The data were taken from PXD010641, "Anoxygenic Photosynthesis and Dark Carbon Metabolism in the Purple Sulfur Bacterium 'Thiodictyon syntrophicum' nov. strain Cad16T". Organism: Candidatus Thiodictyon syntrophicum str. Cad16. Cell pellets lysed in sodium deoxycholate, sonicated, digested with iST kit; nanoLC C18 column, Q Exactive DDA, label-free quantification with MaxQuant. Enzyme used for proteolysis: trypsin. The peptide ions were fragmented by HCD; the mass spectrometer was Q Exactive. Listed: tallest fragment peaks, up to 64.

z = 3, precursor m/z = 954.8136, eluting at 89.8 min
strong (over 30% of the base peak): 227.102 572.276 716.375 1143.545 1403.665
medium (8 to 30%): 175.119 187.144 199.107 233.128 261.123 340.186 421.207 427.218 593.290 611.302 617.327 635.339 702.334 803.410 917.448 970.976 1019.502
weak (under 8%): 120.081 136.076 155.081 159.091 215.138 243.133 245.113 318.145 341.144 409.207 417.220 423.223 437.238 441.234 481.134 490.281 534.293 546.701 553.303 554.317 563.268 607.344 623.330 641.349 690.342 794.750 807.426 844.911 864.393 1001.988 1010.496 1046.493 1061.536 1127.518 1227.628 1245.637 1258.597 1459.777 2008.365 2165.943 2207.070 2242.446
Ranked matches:
1. TLPELSPSPPPELTPYPENSPEAMLR: very strong, 99%
PTMs: none
Molecular formula: C128H200N30O42S
Monoisotopic mass: 2861.4157 Da
Precursor error: +1.1 ppm
Bond coverage: 15 of 25
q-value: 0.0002
Protein's organism: Candidatus Thiodictyon
Precursor neutral mass: 2861.419 Da
Residues the ladder does not order: T1-L2, P3-E4, P7-S8, P10-E12, L13-T14, P15-Y16, P21-E22, A23-L25
Annotated peaks:
ion	m/z
imm(Y)	136.076
y1	175.119
a2	187.144
internal TP	199.107
b2	215.138
internal PE	227.102
internal PY-CO	233.128
internal EL	243.133
internal PY	261.123
internal LPE	340.186
internal PEN	341.144
internal PPPE	421.207
b4-H2O	423.223
internal PELS	427.218
internal PPEL	437.238
b4	441.234
y4	490.281
internal PPPEL	534.293
b5	554.317
y10-H2O(2+)	563.268
y10(2+)	572.276
internal PELSPS	611.302
internal PPPELT	635.339
b6	641.349
y12(2+)	702.334
y6	716.375
y7	803.410
b8-H2O	807.426
y8	917.448
y17(2+)	970.976
y18-H2O(2+)	1010.496
y18(2+)	1019.502
y9	1046.493
y10	1143.545
b12-H2O	1227.628
b12	1245.637
y12	1403.665
b14	1459.777